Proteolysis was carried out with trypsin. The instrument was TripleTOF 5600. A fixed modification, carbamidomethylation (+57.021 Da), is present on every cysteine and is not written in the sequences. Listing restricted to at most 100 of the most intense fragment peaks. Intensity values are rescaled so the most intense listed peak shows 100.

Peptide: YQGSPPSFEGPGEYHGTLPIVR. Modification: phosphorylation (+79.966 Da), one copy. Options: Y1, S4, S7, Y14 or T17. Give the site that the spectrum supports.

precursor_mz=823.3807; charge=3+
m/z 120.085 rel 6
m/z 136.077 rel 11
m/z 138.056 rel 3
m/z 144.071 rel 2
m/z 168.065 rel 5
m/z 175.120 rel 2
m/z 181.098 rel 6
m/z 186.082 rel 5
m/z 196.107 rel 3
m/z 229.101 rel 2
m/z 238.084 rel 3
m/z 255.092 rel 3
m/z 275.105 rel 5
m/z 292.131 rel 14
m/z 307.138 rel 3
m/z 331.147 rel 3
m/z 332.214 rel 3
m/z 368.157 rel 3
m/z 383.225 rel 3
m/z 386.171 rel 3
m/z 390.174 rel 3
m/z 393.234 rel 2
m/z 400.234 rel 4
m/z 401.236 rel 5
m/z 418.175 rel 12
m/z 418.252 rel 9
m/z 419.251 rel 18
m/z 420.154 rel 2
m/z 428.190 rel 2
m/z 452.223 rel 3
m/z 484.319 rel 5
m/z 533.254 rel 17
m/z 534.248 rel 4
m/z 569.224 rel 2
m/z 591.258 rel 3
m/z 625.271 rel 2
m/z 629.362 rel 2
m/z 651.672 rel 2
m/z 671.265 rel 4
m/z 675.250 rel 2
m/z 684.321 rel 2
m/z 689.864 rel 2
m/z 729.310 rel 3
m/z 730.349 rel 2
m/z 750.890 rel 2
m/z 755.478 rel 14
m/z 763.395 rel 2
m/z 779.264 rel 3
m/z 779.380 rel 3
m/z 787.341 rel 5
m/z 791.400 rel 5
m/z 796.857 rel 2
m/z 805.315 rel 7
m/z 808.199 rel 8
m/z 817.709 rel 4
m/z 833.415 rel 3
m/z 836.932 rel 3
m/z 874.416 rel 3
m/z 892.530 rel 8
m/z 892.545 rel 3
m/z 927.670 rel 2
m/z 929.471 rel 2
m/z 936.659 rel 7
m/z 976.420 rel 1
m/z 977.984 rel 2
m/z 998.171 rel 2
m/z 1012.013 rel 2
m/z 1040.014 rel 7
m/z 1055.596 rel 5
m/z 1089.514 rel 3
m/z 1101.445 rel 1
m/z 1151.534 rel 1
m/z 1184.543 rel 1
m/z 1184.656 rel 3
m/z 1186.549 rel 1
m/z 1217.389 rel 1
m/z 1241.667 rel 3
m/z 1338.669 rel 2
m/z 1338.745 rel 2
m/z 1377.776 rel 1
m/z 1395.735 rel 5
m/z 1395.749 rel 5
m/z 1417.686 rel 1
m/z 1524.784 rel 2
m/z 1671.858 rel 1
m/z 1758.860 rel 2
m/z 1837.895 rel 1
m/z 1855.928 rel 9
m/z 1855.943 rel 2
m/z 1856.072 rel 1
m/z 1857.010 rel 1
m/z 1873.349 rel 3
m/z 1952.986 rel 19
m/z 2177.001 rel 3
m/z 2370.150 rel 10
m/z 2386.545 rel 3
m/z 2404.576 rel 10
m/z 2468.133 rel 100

Judged by b2 at 292.131 and y20 at 2177.001, the fit is to S4 and not to Y1. A modification at S4 accounts for y16 at 1758.860, y17 at 1855.928 and y18 at 1952.986, whereas one at S7 does not. Compatible with y9 at 1055.596, y17 at 1855.928 and y18 at 1952.986: S4. Not compatible: Y14. The modification is located at S4, i.e. YQGS[Phospho]PPSFEGPGEYHGTLPIVR.

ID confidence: 99%
Fragment matches: imm Y = 136.077 | y1 = 175.120 | b2-NH3 = 275.105 | b2 = 292.131 | b4-H3PO4 = 418.175 | y4 = 484.319 | y13-NH3 2+ = 689.864 | y7 = 755.478 | b7-H2O = 779.264 | precursor-NH3 3+ = 817.709 | y8 = 892.530 | y20-H3PO4 2+ = 1040.014 | y9 = 1055.596 | y10 = 1184.656 | y11 = 1241.667 | y13 = 1395.735 | y14 = 1524.784 | y15 = 1671.858 | y16 = 1758.860 | y17-H2O = 1837.895 | y17 = 1855.928 | y18 = 1952.986 | y20 = 2177.001 | precursor = 2468.133